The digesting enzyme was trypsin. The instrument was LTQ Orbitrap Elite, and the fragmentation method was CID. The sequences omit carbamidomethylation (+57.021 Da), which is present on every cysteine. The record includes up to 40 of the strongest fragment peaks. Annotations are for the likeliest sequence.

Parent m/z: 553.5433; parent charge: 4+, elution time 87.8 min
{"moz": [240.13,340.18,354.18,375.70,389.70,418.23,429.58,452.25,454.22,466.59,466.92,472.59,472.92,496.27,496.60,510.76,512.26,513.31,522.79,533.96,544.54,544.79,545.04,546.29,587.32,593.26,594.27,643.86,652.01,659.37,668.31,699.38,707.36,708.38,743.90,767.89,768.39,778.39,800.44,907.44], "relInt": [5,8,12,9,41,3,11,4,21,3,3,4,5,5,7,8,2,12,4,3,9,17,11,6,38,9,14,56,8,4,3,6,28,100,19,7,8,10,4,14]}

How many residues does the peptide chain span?
Peptide length = 19 residues.

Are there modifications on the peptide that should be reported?
No, nothing to report.

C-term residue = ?
Lysine [K].

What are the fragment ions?
240.13 [b2-H2O] | 354.18 [b6-H2O^2] | 389.70 [b7-H2O^2] | 418.23 [y4] | 429.58 [y11^3] | 452.25 [b4] | 454.22 [b8-H2O^2] | 472.59 [y12^3] | 472.92 [y12^3 M+1] | 496.27 [y13^3] | 496.60 [y13^3 M+1] | 510.76 [b9-H2O^2] | 522.79 [y9^2] | 533.96 [y14^3] | 546.29 [y5] | 587.32 [y10^2] | 594.27 [b5-H2O] | 643.86 [y11^2] | 652.01 [y17^3] | 659.37 [y6] | 668.31 [int(PPCLAE)] | 699.38 [y12-H2O^2] | 707.36 [b6-H2O] | 708.38 [y12^2] | 743.90 [y13^2] | 767.89 [b13-H2O^2] | 768.39 [b13-H2O^2 M+1] | 778.39 [b7-H2O] | 800.44 [y14^2] | 907.44 [b8-H2O]

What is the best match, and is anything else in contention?
1. EKPPCLAELERTQIQEAAK: 99%

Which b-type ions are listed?
b4.